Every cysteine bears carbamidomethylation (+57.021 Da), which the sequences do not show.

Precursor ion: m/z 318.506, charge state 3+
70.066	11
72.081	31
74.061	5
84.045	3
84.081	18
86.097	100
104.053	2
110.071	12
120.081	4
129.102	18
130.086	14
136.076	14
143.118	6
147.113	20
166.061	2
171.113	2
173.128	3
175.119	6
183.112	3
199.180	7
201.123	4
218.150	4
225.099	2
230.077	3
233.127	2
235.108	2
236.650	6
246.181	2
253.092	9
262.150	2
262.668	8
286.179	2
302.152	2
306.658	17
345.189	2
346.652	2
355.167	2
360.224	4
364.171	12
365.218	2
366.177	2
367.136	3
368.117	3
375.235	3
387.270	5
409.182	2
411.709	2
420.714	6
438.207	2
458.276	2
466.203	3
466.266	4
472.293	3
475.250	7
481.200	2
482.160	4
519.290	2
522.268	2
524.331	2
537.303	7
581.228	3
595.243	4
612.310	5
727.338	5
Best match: LLDHDNVK - 99%
Mods: none
Calculated monoisotopic mass: 952.4978 Da
Explained intensity: 71%
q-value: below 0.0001
From protein: Ganglioside-induced differentiation-associated protein 1 (Gdap1, O88741)
Observed mass: 952.496 Da
Residues whose order the peaks leave open: none
Fragment ions:
86.10 immonium L/I
72.08 immonium V
147.11 y1
129.10 y1-H2O
84.08 immonium K-NH3
306.66 y5++
130.09 y1-NH3
364.17 y6++
110.07 immonium H
253.09 DH internal
475.25 y4
199.18 a2
420.71 y7++
612.31 y5
727.34 y6
74.06 y1++
482.16 DHDN internal
360.22 y3
466.20 HDNV internal
368.12 DHD internal
230.08 DN internal
367.14 HDN internal
355.17 y6-H2O++
246.18 y2
411.71 y7-H2O++
225.10 DH-CO internal
366.18 LDH internal

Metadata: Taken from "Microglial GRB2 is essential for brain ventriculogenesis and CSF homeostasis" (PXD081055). In terms of species, the sample is from Mus musculus. Experimental condition: material: whole brain; genotype: wild type (Grb2 fl/fl control). Digested with trypsin. Spectra were recorded on Q Exactive Plus using HCD fragmentation.